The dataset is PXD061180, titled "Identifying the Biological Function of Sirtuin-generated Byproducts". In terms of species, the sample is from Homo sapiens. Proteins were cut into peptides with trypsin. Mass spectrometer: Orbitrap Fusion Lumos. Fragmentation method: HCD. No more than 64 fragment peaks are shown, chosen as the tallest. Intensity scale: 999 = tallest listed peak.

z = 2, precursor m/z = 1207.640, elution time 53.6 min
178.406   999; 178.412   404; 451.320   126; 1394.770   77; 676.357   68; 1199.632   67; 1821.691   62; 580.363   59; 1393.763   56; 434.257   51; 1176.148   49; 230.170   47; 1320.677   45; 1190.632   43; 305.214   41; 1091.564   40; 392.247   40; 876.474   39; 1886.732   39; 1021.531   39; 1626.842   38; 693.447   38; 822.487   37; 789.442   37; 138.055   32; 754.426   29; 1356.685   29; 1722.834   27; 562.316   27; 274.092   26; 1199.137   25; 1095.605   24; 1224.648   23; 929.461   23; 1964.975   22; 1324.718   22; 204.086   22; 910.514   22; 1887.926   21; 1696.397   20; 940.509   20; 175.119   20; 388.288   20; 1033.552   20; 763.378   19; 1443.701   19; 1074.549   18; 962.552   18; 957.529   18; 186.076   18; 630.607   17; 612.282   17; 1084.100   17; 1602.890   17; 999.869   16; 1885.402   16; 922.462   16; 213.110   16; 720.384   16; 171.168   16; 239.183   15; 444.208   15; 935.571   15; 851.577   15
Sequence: [TMTpro]-EQNLSSQVEC[Carbamidomethyl]LELEK[TMTpro]
Confidence: firm
Modified residues: a TMTpro tag on the N-terminus, carbamidomethylation on C10 and a TMTpro tag on K15; Molecular formula: C90[13C]14H174N22[15N]4O36S; Calculated mass: 2413.2656 Da; Cleavages seen: 13 of 14; Organism: Homo sapiens; Stretches of unproven order: S6-Q7
Peaks accounted for: {"y1": 451.320, "y2": 580.363, "y3": 693.447, "y4": 822.487, "y5": 935.571, "y6": 1095.605, "y7": 1224.648, "b1": 434.257, "b2": 562.316, "b3": 676.357, "b4": 789.442, "b5": 876.474, "b7": 1091.564, "b8": 1190.632, "prec-NH3 2+": 1199.137, "internal-SQVE": 444.208, "tag ion": 305.214, "prec-NH3 2+ iso1": 1199.632}